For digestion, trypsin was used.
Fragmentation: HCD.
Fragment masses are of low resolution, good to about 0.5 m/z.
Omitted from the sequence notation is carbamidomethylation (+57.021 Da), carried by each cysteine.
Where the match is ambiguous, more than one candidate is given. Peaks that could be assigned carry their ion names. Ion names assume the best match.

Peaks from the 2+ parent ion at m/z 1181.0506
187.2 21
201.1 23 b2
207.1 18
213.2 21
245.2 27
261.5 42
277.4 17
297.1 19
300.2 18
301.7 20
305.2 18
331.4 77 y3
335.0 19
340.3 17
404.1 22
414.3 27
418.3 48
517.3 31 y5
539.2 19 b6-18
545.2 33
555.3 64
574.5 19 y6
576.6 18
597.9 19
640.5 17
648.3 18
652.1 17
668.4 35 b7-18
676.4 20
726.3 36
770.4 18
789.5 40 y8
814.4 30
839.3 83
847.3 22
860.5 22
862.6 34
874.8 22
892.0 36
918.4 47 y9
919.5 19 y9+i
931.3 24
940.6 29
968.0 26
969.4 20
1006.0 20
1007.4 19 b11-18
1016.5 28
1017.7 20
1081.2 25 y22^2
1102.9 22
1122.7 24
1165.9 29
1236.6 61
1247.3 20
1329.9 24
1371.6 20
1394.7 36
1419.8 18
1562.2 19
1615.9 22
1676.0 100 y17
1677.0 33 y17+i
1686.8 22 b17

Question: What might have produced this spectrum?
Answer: EALEGGEPGQGTAFVENTGADGVR
Probability correct: 0.99
Not ruled out: none close

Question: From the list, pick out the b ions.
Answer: b2 and b17.

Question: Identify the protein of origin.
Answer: DinB-like domain-containing protein (DR_2302, Q9RS25), residues 17 to 40.

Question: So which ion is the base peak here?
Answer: The ion y17 accounts for m/z 1676.0: the last 17 residues (PGQGTAFVENTGADGVR), charge 1+.

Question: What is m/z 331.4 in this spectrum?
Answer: Identity of m/z 331.4: y3 - the last 3 residues (GVR), charge 1+.